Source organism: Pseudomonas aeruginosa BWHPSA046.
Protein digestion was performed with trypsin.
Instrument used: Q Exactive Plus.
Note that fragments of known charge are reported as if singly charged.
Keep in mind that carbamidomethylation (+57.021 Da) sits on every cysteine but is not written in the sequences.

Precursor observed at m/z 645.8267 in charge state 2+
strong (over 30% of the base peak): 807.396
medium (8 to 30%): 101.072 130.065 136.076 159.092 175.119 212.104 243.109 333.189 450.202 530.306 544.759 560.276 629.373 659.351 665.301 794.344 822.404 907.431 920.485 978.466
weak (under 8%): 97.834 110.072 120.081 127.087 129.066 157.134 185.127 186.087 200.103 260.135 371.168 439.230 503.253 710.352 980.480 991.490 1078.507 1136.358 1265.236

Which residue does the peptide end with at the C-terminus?
Arginine (R)

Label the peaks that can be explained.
{"y1": 175.119, "y3": 333.189, "y6": 710.352, "y7": 807.396, "y8": 920.485, "b2": 129.066, "b3": 243.109, "b4": 371.168, "a2": 101.072, "int AN": 186.087, "Imm-Y": 136.076}

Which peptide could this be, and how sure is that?
GANQLPVYDGTR
Match probability: 0.99

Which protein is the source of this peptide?
Fatty acid cis/trans isomerase (CTI) (TUEID40_00698, A0A5E5QVP5), residues 63 to 74; number of other genes with the same peptide: 10.

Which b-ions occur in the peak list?
b2, b3 and b4.

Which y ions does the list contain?
y1, y3, y6, y7 and y8.

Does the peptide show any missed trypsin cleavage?
There are none.